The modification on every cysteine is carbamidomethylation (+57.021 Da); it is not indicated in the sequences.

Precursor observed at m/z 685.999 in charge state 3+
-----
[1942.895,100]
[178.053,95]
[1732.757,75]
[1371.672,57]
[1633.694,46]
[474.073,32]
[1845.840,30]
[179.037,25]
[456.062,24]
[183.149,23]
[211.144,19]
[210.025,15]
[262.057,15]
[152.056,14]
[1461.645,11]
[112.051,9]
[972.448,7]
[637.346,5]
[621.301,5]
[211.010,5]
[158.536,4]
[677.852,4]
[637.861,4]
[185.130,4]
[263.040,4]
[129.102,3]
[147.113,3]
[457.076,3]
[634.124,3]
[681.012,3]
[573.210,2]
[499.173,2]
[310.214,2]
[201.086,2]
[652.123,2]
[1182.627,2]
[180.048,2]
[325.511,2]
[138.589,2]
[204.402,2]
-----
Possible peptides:
1. IPIVGDEHADMEKGTGCVK (prob. 0.90)
Molecular formula: C86H142N24O30S2
Monoisotopic mass: 2054.9765 Da
Matched intensity: 47%
Backbone bonds with an ion: 7 of 18
Organism: Escherichia coli
Order taken from the database: G5-D6, E7-K13, G14-V18
Fragment annotation: {"y1-H2O": 129.102, "y1": 147.113, "a2": 183.149, "b2": 211.144, "int. PIV": 310.214, "y6": 621.301, "y13": 1461.645, "y15": 1633.694, "y16": 1732.757, "y17": 1845.840, "y18": 1942.895}

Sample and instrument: Sample from Escherichia coli. Experimental condition: strain: chi1488 (minicell-producing); material: minicells (cell poles); extract: anti-GFP pull-down of MS2-GFP-bound RNA, on-bead tryptic digest. Cleavage enzyme: trypsin. Analysis was carried out on Q Exactive Plus. Fragment peaks have been charge-reduced to 1+ wherever their charge could be determined.